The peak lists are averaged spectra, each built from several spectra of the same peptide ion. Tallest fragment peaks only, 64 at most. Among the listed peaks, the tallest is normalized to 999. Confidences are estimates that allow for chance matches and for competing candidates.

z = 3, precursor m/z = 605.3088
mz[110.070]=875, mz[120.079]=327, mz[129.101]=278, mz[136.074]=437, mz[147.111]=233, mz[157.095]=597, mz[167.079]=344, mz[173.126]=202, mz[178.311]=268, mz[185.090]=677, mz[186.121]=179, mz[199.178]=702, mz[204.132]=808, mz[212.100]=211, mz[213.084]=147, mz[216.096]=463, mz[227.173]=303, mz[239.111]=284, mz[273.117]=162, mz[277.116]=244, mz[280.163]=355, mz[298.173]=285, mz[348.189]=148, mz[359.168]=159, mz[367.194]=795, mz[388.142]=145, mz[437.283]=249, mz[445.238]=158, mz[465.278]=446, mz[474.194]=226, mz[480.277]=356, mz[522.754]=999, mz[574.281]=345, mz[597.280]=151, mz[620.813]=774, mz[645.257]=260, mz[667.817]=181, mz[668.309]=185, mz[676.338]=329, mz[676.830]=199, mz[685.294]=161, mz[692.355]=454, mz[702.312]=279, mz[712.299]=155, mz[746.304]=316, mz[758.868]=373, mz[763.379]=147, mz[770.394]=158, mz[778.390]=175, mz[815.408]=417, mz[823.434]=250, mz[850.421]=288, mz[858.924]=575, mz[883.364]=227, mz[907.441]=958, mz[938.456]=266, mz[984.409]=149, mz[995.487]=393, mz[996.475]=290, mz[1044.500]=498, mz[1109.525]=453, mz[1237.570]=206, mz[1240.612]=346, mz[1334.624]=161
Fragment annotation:
147.111 → y1 +K
204.132 → y2 +G
367.194 → y3 +Y
480.277 → y4 +I
692.355 → y6 +PD
850.421 → y8 +SA
1044.500 → y10 +HG
522.754 → y10²⁺
1240.612 → y12 +PV
620.813 → y12²⁺
758.868 → y14²⁺ +FE
815.408 → y15²⁺ +L
858.924 → y16²⁺ +S
185.090 → b2 +PS
298.173 → b3 +L
445.238 → b4 +F
574.281 → b5 +E
770.394 → b7 +PV
1334.624 → b13
667.817 → b13²⁺
129.101 → y1-H2O
186.121 → y2-H2O
167.079 → b2-H2O
280.163 → b3-H2O
157.095 → a2
907.441 → p²⁺
213.084 → internal-PD
216.096 → internal-GSA
277.116 → internal-FE
348.189 → internal-SLF
110.070 → imm. H
120.079 → imm. F
136.074 → imm. Y
668.309 → b13²⁺ isotope
Leading candidate: PSLFEPVHGSAPDIYGK
Probability: 0.99
Modifications: none | Intensity explained: 65% | Taxon: Escherichia coli

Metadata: The sample was prepared from Escherichia coli. The fragments were produced by HCD.